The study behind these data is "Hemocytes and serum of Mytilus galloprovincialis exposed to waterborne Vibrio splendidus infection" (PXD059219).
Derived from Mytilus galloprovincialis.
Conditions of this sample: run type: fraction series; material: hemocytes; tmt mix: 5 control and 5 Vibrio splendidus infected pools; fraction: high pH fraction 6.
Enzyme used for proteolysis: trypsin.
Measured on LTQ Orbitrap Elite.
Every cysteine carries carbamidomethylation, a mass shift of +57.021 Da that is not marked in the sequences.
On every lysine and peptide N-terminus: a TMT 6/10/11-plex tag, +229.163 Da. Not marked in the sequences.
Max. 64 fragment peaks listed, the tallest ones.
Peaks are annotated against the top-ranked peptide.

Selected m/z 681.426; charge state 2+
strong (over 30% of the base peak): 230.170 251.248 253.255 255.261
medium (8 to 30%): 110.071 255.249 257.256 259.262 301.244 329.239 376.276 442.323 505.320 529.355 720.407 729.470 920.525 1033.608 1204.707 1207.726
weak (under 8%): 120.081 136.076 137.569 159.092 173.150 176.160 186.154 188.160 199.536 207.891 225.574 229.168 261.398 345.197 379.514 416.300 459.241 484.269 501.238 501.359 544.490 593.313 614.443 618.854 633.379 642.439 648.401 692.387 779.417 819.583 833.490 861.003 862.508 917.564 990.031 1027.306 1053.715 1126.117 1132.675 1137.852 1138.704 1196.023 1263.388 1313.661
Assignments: 230.170 is intact tag, 301.244 is a1, 329.239 is b1, 376.276 is y1, 442.323 is b2, 501.359 is a3, 505.320 is y2, 529.355 is b3, 614.443 is a4, 633.379 is y3, 642.439 is b4, 720.407 is y4, 729.470 is b5, 833.490 is y5, 920.525 is y6, 1033.608 is y7
Top candidate: VLSLSQEK
ID confidence: 0.99
Modifications: only the fixed ones; Elemental formula: C55[13C]8H110N12[15N]2O18; Calculated mass: 1360.8332 Da; Bond coverage: 7 of 7; Source protein: Aminopeptidase (MGAL_10B019629, A0A8B6D196); Species: Mytilus galloprovincialis; Residues the ladder does not order: none